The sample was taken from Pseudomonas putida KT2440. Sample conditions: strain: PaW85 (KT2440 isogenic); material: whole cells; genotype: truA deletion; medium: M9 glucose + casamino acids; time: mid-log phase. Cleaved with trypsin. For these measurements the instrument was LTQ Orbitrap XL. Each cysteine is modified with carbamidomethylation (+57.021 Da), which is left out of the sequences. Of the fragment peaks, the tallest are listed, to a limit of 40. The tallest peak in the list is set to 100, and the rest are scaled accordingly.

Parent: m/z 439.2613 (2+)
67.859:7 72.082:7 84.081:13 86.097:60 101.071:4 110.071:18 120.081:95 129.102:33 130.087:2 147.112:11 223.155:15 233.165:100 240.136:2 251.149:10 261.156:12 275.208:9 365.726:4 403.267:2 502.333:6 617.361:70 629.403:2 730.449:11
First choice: FIDVQKK (toss-up) / FLDVQKK (toss-up)
What each peak is, taking the likeliest candidate: 147.112 is y1 +K; 275.208 is y2 +K; 403.267 is y3 +Q; 502.333 is y4 +V; 617.361 is y5 +D; 730.449 is y6 +I; 365.726 is y6++; 261.156 is b2 +FI; 129.102 is y1-H2O; 130.087 is y1-NH3; 233.165 is a2; 72.082 is immonium V; 84.081 is immonium K-NH3; 86.097 is immonium L/I; 101.071 is immonium Q; 120.081 is immonium F